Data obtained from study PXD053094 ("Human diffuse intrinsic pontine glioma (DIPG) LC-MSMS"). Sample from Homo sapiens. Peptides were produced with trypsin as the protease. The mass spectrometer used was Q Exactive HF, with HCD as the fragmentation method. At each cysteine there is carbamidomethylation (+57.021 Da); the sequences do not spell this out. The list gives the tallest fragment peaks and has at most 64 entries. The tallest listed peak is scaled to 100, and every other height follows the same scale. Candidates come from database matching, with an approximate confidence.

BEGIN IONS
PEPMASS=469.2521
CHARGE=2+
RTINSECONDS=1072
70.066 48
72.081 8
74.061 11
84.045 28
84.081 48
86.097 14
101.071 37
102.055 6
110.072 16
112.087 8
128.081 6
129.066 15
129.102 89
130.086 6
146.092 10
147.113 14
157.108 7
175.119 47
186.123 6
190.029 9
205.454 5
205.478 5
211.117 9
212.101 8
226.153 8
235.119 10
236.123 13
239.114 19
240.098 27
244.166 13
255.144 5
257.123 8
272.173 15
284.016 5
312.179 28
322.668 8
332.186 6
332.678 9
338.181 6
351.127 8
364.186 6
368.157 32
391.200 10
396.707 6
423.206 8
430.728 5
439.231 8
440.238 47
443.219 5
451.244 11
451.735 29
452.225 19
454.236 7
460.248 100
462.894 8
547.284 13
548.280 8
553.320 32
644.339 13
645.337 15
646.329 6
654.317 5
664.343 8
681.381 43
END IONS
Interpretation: QQQLQHR
Probability correct: 50%
Also possible: QQQIQHR, 50%
Peak labels, assuming the first: 84.045 -> imm Q-NH3, 86.097 -> imm L/I, 101.071 -> a1, 110.072 -> imm H, 112.087 -> imm R-NH3, 157.108 -> y1-H2O, 175.119 -> y1, 239.114 -> b2-H2O, 240.098 -> b2-NH3, 257.123 -> b2, 312.179 -> y2, 332.678 -> y5-NH3²⁺, 368.157 -> b3-NH3, 396.707 -> y6-NH3²⁺, 423.206 -> y3-NH3, 440.238 -> y3, 460.248 -> precursor-H2O²⁺, 553.320 -> y4, 681.381 -> y5